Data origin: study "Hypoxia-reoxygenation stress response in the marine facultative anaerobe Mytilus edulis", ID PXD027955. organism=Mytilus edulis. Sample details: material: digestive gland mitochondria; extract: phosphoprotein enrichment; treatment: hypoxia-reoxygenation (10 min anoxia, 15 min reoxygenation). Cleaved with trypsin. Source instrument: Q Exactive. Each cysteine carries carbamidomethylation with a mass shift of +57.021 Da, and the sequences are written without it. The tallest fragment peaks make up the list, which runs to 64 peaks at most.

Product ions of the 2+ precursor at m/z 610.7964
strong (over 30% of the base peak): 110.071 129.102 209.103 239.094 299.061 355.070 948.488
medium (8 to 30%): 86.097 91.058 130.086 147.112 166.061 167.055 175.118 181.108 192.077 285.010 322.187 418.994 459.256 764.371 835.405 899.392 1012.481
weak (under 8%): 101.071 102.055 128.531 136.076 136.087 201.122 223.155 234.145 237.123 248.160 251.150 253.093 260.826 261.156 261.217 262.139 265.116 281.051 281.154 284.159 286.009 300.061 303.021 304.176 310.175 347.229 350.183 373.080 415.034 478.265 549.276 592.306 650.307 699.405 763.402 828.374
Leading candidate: AHLASQYM[Oxidation]QR (very likely)
PTMs: oxidation on M8; Calculated monoisotopic mass: 1219.5768 Da; Precursor error: +1.2 ppm; Explained intensity: 37%; Cleavages seen: 4 of 9; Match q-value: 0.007; Neutral mass: 1219.578 Da
Assignments: 86.10: imm(L/I), 101.07: imm(Q), 110.07: imm(H), 136.08: imm(Y), 175.12: y1+, 181.11: a2+, 209.10: b2+, 304.18: b3-H2O+, 322.19: b3+, 549.28: y4-CH4SO+, 764.37: y6-CH4SO+, 828.37: y6+, 835.41: y7-CH4SO+, 899.39: y7+, 948.49: y8-CH4SO+, 1012.48: y8+